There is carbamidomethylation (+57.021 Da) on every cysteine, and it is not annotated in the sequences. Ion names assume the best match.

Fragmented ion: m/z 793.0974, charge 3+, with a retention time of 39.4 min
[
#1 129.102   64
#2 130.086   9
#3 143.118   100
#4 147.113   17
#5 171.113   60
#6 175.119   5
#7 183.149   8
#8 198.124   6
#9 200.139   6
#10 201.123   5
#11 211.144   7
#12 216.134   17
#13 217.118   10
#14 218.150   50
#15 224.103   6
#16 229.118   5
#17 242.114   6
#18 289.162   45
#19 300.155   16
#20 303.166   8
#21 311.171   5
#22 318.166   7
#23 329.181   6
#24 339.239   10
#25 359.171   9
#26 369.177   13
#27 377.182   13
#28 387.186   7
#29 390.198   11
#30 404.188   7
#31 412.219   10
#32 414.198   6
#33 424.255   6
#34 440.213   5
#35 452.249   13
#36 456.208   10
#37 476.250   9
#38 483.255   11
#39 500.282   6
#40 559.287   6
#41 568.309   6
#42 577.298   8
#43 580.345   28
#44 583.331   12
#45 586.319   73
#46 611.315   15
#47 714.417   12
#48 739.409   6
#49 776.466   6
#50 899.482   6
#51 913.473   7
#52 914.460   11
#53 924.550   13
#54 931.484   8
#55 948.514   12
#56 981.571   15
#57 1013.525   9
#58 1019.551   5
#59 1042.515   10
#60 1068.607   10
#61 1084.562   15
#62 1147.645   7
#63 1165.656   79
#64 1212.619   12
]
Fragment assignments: y1 (147.113), y2 (218.150), y4 (390.198), y6 (586.319), y7 (714.417), y9 (924.550), y10 (981.571), y11 (1068.607), y12 (1165.656), y12²⁺ (583.331), b2 (171.113), b3 (300.155), b4 (387.186), b9 (899.482), b10 (1013.525), b11 (1084.562), b12 (1212.619), y1-H2O (129.102), y1-NH3 (130.086), y2-H2O (200.139), y2-NH3 (201.123), y12-H2O (1147.645), b4-H2O (369.177), b5-H2O (456.208), a2 (143.118), internal PL-CO (183.149), internal SK-H2O (198.124), internal PL (211.144), internal SK (216.134), internal PSG-H2O (224.103), internal VE (229.118), internal PSG (242.114), internal SSK (303.166), internal KPL (339.239), internal PLSN (412.219), internal PVGN(deam)A (440.213), internal PSGPL (452.249), internal PLSNA (483.255), internal PSGPLK (580.345), internal PLSNAQ (611.315)
Peptide candidates:
1. AVESSKPLSNAQPSGPLKPVGN(deam)AK 0.99
Modifications: deamidation on N22
Source protein: Myosin light chain kinase, smooth muscle (MYLK, Q15746)
Protein positions: 1007-1030
Species: Homo sapiens
Measured neutral mass: 2376.270 Da
Stretches of unproven order: A1-V2, S5-S9, P16-L17, P19-V20, G21-N22

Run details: The sample was taken from Homo sapiens. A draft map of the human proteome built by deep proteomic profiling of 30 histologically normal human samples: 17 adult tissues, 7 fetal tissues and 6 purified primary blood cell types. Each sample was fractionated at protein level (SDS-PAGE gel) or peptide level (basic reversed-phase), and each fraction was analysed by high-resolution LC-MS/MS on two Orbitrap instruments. Enzyme: trypsin. These are HCD spectra.